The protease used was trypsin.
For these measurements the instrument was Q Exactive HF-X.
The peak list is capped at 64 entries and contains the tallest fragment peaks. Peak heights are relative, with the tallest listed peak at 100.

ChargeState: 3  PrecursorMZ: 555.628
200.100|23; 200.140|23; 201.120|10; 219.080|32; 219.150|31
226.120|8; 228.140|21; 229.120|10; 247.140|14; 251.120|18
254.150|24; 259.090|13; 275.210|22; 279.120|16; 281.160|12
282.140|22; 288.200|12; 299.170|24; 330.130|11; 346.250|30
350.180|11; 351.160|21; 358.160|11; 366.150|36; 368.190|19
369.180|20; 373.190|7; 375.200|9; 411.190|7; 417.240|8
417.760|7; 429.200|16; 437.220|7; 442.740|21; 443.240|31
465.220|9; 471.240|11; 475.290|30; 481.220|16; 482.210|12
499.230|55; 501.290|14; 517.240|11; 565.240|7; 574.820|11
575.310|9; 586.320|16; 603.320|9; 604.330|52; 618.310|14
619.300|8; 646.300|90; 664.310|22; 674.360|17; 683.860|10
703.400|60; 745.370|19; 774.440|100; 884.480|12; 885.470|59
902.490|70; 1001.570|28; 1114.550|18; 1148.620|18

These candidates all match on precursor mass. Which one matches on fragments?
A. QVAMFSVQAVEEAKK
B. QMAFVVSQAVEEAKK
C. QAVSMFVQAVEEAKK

Answer: C
The matched b and y ions number 12 for A, 7 for B and 16 for C.

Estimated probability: 99%
Fragment annotation: 774.440 [y(7)], 646.300 [b(6)-H2O], 902.490 [y(8)], 703.400 [y(6)], 885.470 [y(8)-NH3], 499.230 [b(5)-H2O], 604.330 [y(5)], 366.150 [int SMF], 219.080 [int SM], 443.240 [y(8)-NH3++], 475.290 [y(4)], 346.250 [y(3)], 1001.570 [y(9)], 299.170 [b(3)], 200.100 [b(2)], 200.140 [int AK], 275.210 [y(2)], 282.140 [b(3)-NH3], 664.310 [b(6)], 442.740 [y(8)-H2O++], 369.180 [b(4)-NH3], 368.190 [b(4)-H2O], 745.370 [b(7)-H2O], 1148.620 [y(10)], 586.320 [y(5)-H2O], 429.200 [int AVEE], 501.290 [y(9)++], 281.160 [b(3)-H2O], 884.480 [y(8)-H2O], 358.160 [int VEE], 574.820 [y(10)++], 330.130 [int EEA], 517.240 [b(5)], 229.120 [int VE], 683.860 [y(12)++], 465.220 [int VSMF]